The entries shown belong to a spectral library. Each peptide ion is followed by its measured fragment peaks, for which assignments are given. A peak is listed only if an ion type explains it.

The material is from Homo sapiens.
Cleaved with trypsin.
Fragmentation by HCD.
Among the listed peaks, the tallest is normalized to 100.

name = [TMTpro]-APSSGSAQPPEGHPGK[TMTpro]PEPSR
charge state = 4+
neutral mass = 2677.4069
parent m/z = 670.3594
# ProductMz	Height	label
110.071	10	imm H
159.076	5	int(SA)
175.119	9	y1+
200.103	9	int(AQ)
305.217	7	whole tag
324.155	5	int(PPE)
348.258	5	a1+
359.204	22	y3+
376.253	70	b1+
421.183	9	int(PEGH)
518.234	15	int(PPEGH)
531.289	12	y12+++
531.623	13	y12+++ M+1
542.328	8	b3-H2O+
560.337	21	b3+
563.639	24	y13+++
563.973	33	y13+++ M+1
585.298	17	y5+
586.343	44	y8++
647.368	10	b4+
654.871	5	y9++
683.380	14	y10++
683.882	15	y10++ M+1
704.390	26	b5+
747.903	7	y11++
748.406	7	y11++ M+1
763.427	6	a6+
773.411	26	b6-H2O+
787.921	5	y12-NH3++
791.422	27	b6+
796.429	44	y12++
796.930	56	y12++ M+1
834.464	9	a7+
836.446	6	y13-NH3++
836.945	8	y13-NH3++ M+1
844.449	7	b7-H2O+
844.955	64	y13++
845.456	100	y13++ M+1
862.460	25	b7+
900.474	8	y14-NH3++
900.970	10	y14-NH3++ M+1
962.526	5	a8+
990.518	14	b8+
1171.676	31	y8+
$$$$
Match probability: 0.99

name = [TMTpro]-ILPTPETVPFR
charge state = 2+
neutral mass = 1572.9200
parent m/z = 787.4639
# ProductMz	Height	label
120.081	7	imm F
175.119	30	y1+
199.107	6	int(PT)
217.133	9	int(PF-CO)
227.103	8	int(PE)
245.128	8	int(PF)
305.161	6	y2-NH3+
305.215	36	whole tag
310.139	16	int(TPE-H2O)
328.150	13	int(TPE)
390.305	42	a1+
402.213	31	y3-NH3+
418.299	100	b1+
419.240	32	y3+
425.201	6	int(PTPE)
427.218	8	int(PETV)
503.387	7	a2+
518.308	9	y4+
526.247	6	int(PTPET)
531.383	61	b2+
619.355	34	y5+
625.317	8	int(PTPETV)
729.483	29	b4+
828.432	5	y7-NH3+
845.449	26	y7+
946.502	6	y8+
1025.540	5	y9-H2O+
1043.549	98	y9+
1056.629	6	b7+
1155.684	5	b8+
1156.632	62	y10+
$$$$
Match probability: 0.99

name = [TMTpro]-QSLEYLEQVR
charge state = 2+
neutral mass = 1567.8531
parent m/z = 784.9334
# ProductMz	Height	label
136.075	49	imm Y
158.092	25	y1-NH3+
175.119	97	y1+
257.161	11	y2-NH3+
274.187	14	y2+
305.215	15	whole tag
330.166	10	int(SLE)
371.192	10	int(LEQ)
385.218	10	y3-NH3+
402.245	66	y3+
405.280	20	a1+
406.196	10	int(LEY)
433.275	47	b1+
493.229	9	int(SLEY)
520.306	27	b2+
531.288	16	y4+
605.395	9	a3+
633.389	25	b3+
644.371	16	y5+
734.439	10	a4+
762.432	100	b4+
776.423	16	parent-NH3++
807.433	86	y6+
897.502	14	a5+
925.495	71	b5+
936.475	27	y7+
1038.580	23	b6+
1049.559	25	y8+
1136.591	72	y9+
1167.621	31	b7+
1295.688	9	b8+
$$$$
Match probability: 0.99